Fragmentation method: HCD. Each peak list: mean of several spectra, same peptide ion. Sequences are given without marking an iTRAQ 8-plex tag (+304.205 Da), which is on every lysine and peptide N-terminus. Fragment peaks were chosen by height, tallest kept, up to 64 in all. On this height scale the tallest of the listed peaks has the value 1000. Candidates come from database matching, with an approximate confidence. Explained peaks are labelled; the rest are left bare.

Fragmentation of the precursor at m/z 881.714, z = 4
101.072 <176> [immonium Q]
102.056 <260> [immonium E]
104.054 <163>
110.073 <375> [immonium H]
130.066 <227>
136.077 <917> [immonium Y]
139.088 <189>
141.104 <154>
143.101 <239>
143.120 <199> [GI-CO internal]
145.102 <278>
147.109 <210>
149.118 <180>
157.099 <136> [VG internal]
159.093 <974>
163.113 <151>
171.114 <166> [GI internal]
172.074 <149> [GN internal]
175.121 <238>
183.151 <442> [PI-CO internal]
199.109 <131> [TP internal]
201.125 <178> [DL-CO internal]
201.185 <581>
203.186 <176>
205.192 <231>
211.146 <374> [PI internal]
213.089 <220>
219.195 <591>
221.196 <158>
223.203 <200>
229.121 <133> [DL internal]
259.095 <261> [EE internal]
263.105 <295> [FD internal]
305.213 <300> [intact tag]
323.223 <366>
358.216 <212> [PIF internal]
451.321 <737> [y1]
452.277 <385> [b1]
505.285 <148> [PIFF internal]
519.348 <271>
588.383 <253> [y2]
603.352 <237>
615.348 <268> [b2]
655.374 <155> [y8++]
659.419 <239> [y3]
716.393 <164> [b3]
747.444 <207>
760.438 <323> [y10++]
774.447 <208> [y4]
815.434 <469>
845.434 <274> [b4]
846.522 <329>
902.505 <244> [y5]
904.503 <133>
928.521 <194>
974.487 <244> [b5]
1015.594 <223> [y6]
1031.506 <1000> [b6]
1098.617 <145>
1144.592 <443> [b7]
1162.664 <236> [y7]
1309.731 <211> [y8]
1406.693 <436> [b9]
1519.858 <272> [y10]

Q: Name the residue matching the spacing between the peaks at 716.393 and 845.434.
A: The peaks are 129.041 apart, matching glutamate (E) with residue mass 129.043.

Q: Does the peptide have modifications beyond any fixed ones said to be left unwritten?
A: None.

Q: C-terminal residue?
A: Lysine (K)

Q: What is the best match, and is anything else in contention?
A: {"FYTEEGIFDLVGNNTPIFFIQDAHK": "99%"}

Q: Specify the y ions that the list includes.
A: y1, y2, y3, y4, y5, y6, y7, y8 and y10.

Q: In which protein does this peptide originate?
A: Catalase HPII (katE, P21179), residues 189 to 213.

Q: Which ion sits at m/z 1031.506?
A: m/z 1031.506 represents b6, namely the first 6 residues (FYTEEG), charge 1+.